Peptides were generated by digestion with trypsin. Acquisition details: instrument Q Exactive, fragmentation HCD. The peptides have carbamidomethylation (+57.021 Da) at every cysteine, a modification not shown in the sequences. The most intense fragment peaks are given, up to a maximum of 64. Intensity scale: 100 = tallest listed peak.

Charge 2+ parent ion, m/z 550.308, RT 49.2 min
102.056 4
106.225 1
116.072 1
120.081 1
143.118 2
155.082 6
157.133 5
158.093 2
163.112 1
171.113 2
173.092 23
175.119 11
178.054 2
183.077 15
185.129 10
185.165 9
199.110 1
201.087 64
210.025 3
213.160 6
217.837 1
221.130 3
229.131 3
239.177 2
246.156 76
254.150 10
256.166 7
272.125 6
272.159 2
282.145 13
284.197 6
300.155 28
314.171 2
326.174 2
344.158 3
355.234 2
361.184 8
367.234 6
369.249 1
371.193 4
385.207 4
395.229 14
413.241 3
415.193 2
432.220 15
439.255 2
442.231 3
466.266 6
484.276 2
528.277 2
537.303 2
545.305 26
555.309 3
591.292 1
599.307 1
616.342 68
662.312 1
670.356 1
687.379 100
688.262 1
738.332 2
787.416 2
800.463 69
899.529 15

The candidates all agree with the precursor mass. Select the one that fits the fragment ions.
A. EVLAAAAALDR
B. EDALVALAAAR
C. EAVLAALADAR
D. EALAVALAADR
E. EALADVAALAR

EAVLAALADAR, listed as C. Counting the matched b and y ions gives 7 for A, 3 for B, 14 for C, 11 for D and 7 for E.

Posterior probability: 99%
Fragment ions:
175.119 y1 +R
246.156 y2 +A
361.184 y3 +D
432.220 y4 +A
545.305 y5 +L
616.342 y6 +A
687.379 y7 +A
800.463 y8 +L
899.529 y9 +V
201.087 b2 +EA
300.155 b3 +V
413.241 b4 +L
484.276 b5 +A
555.309 b6 +A
158.093 y1-NH3
229.131 y2-NH3
344.158 y3-NH3
415.193 y4-NH3
528.277 y5-NH3
670.356 y7-NH3
183.077 b2-H2O
282.145 b3-H2O
395.229 b4-H2O
466.266 b5-H2O
537.303 b6-H2O
102.056 a1
173.092 a2
272.159 a3
143.118 int(AV-CO)
157.133 int(LA-CO)
171.113 int(AV)
185.129 int(LA)
185.165 int(VL-CO)
213.160 int(VL)
256.166 int(LAA)
284.197 int(AVL)
355.234 int(AVLA)
369.249 int(LAAL)
371.193 int(ALAD)